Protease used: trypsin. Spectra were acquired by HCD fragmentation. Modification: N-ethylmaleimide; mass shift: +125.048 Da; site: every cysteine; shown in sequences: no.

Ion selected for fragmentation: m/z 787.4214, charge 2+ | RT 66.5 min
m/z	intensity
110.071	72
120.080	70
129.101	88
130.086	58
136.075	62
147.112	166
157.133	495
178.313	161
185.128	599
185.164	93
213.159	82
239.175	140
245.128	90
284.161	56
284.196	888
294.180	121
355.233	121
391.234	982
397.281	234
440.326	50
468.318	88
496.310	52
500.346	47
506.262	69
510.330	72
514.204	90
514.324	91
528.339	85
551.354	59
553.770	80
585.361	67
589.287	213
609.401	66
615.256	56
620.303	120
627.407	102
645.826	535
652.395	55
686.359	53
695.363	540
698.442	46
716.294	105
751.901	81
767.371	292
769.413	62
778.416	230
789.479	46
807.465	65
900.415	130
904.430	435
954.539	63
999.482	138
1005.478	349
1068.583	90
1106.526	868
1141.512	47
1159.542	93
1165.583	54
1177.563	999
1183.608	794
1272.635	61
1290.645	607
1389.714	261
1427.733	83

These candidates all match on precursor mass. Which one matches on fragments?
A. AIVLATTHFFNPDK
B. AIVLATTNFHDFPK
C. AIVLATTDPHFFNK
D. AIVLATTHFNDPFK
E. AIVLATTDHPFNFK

D - AIVLATTHFNDPFK. In terms of matched b and y ions, the counts are 21 for A, 21 for B, 17 for C, 26 for D and 18 for E.

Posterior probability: 0.99
Marked peaks: y1 +K = 147.112 | y2 +F = 294.180 | y3 +P = 391.234 | y4 +D = 506.262 | y5 +N = 620.303 | y6 +F = 767.371 | y7 +H = 904.430 | y8 +T = 1005.478 | y9 +T = 1106.526 | y9^2 = 553.770 | y10 +A = 1177.563 | y10^2 = 589.287 | y11 +L = 1290.645 | y11^2 = 645.826 | y12 +V = 1389.714 | y12^2 = 695.363 | y13^2 +I = 751.901 | b2 +AI = 185.128 | b3 +V = 284.196 | b4 +L = 397.281 | b5 +A = 468.318 | b8 +TTH = 807.465 | b9 +F = 954.539 | b10 +N = 1068.583 | b11 +D = 1183.608 | b13 +PF = 1427.733 | y1-H2O = 129.101 | y1-NH3 = 130.086 | y10-H2O = 1159.542 | y11-H2O = 1272.635 | y12-H2O^2 = 686.359 | b6-H2O = 551.354 | a2 = 157.133 | precursor-H2O^2 = 778.416 | internal IV-CO = 185.164 | internal IV = 213.159 | internal PF = 245.128 | internal HFND = 514.204 | imm. H = 110.071 | imm. F = 120.080